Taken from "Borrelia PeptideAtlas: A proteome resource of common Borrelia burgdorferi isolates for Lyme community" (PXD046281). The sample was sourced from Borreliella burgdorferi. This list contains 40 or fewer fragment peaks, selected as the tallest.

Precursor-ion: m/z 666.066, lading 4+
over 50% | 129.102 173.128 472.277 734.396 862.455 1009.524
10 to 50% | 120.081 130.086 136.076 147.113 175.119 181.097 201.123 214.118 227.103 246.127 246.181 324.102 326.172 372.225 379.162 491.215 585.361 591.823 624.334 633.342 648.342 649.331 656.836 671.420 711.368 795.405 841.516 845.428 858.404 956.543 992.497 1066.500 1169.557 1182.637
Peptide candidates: not identified